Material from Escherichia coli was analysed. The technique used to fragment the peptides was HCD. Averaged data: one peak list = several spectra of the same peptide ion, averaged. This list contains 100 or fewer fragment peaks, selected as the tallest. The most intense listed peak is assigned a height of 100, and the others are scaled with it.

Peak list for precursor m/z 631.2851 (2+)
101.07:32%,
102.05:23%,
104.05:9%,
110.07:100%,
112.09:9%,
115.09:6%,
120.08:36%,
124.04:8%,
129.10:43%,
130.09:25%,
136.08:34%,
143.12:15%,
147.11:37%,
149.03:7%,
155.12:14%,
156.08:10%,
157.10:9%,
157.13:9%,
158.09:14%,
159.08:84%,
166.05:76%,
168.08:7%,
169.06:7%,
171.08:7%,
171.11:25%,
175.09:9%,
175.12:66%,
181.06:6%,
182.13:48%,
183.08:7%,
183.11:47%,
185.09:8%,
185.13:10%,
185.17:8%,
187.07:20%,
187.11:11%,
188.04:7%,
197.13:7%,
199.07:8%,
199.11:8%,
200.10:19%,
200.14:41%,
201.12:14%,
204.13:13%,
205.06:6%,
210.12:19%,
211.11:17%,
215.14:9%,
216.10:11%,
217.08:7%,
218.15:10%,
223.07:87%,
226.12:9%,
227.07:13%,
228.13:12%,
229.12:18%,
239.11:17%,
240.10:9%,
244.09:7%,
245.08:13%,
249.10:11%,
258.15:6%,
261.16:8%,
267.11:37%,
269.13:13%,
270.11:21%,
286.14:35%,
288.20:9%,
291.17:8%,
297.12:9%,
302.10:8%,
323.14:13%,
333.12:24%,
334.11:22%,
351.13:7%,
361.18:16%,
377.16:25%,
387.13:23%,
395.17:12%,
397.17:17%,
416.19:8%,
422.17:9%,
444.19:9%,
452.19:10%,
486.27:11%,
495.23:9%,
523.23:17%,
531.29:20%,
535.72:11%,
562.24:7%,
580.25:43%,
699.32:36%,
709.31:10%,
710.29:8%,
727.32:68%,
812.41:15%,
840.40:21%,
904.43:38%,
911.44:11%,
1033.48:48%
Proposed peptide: HEQGAGFIAQGM(+15.99)
Confidence in the match: firm
Modified residues: oxidation on M12
Elemental formula: C53H80N16O18S
Theoretical neutral mass: 1260.5557 Da
Share of listed intensity explained: 44%
Bonds covered: 10 of 11
Protein match: Acetolactate synthase isozyme 1 large subunit (ilvB, P08142)
Location: 59-70
Assignments:
mz,ion
101.07,Q immonium
102.05,E immonium
104.05,M immonium
110.07,H immonium
120.08,F immonium
159.08,y(2)-CH4SO
166.05,y(1)
205.06,y(2)-H2O
223.07,y(2)
239.11,a(2)
249.10,b(2)-H2O
267.11,b(2)
333.12,y(3)-H2O
334.11,y(3)-NH3
351.13,y(3)
377.16,b(3)-H2O
395.17,b(3)
422.17,y(4)
452.19,b(4)
495.23,a(5)
523.23,b(5)
562.24,b(6)-H2O
580.25,b(6)
699.32,a(7)
709.31,b(7)-H2O
710.29,b(7)-NH3
727.32,b(7)
812.41,a(8)
840.40,b(8)
911.44,b(9)